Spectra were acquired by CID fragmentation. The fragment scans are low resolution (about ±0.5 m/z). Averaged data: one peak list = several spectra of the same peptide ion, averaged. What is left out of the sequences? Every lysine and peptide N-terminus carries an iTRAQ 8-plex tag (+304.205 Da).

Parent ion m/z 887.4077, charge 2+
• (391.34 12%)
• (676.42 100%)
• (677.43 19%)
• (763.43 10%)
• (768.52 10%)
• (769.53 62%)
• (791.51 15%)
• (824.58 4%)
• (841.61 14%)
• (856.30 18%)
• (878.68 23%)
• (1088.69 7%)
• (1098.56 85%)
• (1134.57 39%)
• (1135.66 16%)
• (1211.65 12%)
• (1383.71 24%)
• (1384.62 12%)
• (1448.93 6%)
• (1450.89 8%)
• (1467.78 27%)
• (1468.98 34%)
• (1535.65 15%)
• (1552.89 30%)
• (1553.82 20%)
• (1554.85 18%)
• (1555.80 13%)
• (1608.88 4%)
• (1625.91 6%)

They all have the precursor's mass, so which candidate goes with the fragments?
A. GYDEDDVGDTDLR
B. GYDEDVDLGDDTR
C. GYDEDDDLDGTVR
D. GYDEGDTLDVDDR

B (GYDEDVDLGDDTR). Matched b and y fragment ions: 4 for A, 8 for B, 2 for C and 2 for D.

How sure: 0.99
Annotated peaks: y3 391.34, y6 676.42, y6 isotope 677.43, b4 769.53, y7 791.51, precursor-H2O++ 878.68, b7 1098.56, y10 1134.57, y10 isotope 1135.66, b8 1211.65, b10 1383.71, b10 isotope 1384.62